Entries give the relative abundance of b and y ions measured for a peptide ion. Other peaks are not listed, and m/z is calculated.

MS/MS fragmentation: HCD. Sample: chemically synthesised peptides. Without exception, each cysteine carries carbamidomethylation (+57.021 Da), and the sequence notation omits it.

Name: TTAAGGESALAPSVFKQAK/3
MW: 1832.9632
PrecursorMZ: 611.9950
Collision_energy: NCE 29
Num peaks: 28
147.11 10 y1
203.10 27 b2
218.15 3 y2
274.14 13 b3
345.18 6 b4
346.21 2 y3
452.77 34 y8^2
459.22 2 b6
474.30 5 y4
488.28 12 y9^2
544.83 3 y10^2
580.35 3 y11^2
621.37 10 y5
623.86 13 y12^2
688.38 7 y13^2
716.89 11 y14^2
720.44 2 y6
745.40 58 y15^2
746.33 2 b9
780.92 45 y16^2
807.47 11 y7
816.44 74 y17^2
866.97 3 y18^2
904.53 100 y8
975.56 42 y9
1088.65 18 y10
1159.68 8 y11
1246.72 9 y12

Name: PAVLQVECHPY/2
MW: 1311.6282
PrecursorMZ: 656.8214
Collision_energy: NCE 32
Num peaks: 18
169.10 100 b2
268.17 74 b3
279.13 56 y2
381.25 14 b4
416.19 11 y3
509.31 11 b5
517.76 6 b9^2
576.22 12 y4
608.38 7 b6
705.27 13 y5
737.42 4 b7
804.33 24 y6
897.45 4 b8
932.39 18 y7
1034.51 6 b9
1045.48 34 y8
1144.55 17 y9
1215.58 12 y10

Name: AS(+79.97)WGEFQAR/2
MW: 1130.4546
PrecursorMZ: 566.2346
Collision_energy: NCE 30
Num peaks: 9
175.12 5 y1
239.04 3 b2
246.16 8 y2
374.21 12 y3
447.22 2 y7^2
521.28 39 y4
650.33 20 y5
707.35 100 y6
893.43 9 y7

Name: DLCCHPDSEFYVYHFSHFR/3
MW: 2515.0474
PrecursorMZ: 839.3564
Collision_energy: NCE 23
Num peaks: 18
175.12 7 y1
229.12 6 b2
415.71 16 y6^2
497.24 21 y7^2
546.28 9 y4
631.23 6 b10^2
686.24 32 b5
693.35 21 y5
762.30 18 b12^2
830.41 100 y6
912.36 9 b14^2
915.92 79 y14^2
984.44 9 y15^2
985.90 19 b15^2
993.47 23 y7
1064.46 20 y16^2
1114.39 7 b9
1144.48 8 y17^2

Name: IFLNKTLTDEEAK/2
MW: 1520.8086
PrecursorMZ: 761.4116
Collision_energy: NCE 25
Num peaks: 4
261.16 33 b2
631.34 100 y11^2
704.87 67 y12^2
906.44 67 y8

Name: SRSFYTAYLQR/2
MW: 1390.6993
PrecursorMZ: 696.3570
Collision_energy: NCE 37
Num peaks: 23
175.12 100 y1
244.14 28 b2
303.18 24 y2
331.17 9 b3
371.68 4 b6^2
407.20 5 b7^2
416.26 15 y3
478.24 6 b4
488.73 1 b8^2
545.27 4 b9^2
579.32 22 y4
641.30 10 b5
650.36 37 y5
652.84 7 y10^2
742.35 15 b6
751.41 65 y6
813.39 63 b7
914.47 55 y7
976.45 49 b8
1061.54 56 y8
1089.54 16 b9
1148.57 57 y9
1217.59 10 b10

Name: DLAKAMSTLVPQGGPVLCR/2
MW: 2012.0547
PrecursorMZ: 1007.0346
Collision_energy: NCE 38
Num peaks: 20
175.12 17 y1
229.12 27 b2
300.16 10 b3
335.15 4 y2
428.25 6 b4
448.23 4 y3
499.29 23 b5
630.33 5 b6
644.35 4 y5
701.38 5 y6
717.36 2 b7
758.40 7 y7
886.46 3 y8
983.51 100 y9
1082.58 20 y10
1195.66 12 y11
1296.71 8 y12
1383.74 12 y13
1514.78 5 y14
1585.82 4 y15

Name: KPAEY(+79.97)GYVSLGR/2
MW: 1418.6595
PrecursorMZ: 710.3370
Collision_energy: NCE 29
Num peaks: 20
175.12 4 y1
226.15 73 b2
232.14 5 y2
297.19 5 b3
345.22 4 y3
426.23 4 b4
432.26 14 y4
531.32 5 y5
597.76 9 y10^2
646.29 87 y11^2
694.39 3 y6
751.41 7 y7
988.42 6 b8
994.44 14 y8
1075.45 1 b9
1123.48 17 y9
1188.53 1 b10
1194.52 100 y10
1245.56 1 b11
1291.57 30 y11

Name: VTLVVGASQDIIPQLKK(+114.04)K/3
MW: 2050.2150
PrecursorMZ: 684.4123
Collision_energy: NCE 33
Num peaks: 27
147.11 3 y1
201.12 16 b2
314.21 15 b3
413.28 15 b4
428.27 6 y6^2
512.34 1 b5
517.35 8 y3
541.36 2 y8^2
598.87 2 y9^2
630.43 5 y4
662.90 3 y10^2
706.42 9 y11^2
727.43 2 b8
741.94 6 y12^2
758.49 2 y5
770.45 34 y13^2
819.98 35 y14^2
855.54 100 y6
869.51 13 y15^2
926.06 6 y16^2
968.63 21 y7
976.58 1 y17^2
1081.71 9 y8
1196.74 11 y9
1324.79 2 y10
1411.83 4 y11
1539.89 3 y13

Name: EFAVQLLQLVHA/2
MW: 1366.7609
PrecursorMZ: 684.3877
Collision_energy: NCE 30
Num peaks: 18
227.11 99 y2
277.12 73 b2
326.18 32 y3
348.16 100 b3
439.27 39 y4
447.22 19 b4
461.28 5 y8^2
567.32 34 y5
575.28 9 b5
680.41 81 y6
688.37 12 b6
793.49 75 y7
801.45 4 b7
921.55 81 y8
929.51 3 b8
1020.62 34 y9
1042.59 2 b9
1091.66 32 y10

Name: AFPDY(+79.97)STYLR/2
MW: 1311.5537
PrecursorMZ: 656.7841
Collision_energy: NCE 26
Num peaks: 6
219.11 2 b2
547.73 100 y8^2
621.27 2 y9^2
882.38 1 y6
997.40 2 y7
1094.46 11 y8

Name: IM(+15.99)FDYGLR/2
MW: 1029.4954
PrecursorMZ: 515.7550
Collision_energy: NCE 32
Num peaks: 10
175.12 7 y1
261.13 19 b2
288.20 2 y2
345.22 8 y3
408.20 1 b3
459.21 8 y7^2
508.29 49 y4
623.31 24 y5
770.38 100 y6
917.42 22 y7

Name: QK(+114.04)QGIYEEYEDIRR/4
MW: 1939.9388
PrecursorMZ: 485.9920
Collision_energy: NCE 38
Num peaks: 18
175.12 59 y1
222.66 53 y3^2
280.17 15 y4^2
331.22 5 y2
344.69 7 y5^2
371.20 10 b2
426.22 44 y6^2
444.30 18 y3
481.24 5 b7^2
490.74 60 y7^2
555.26 81 y8^2
556.28 15 b4
559.33 7 y4
636.80 100 y9^2
688.37 8 y5
721.85 8 y11^2
851.44 6 y6
980.48 6 y7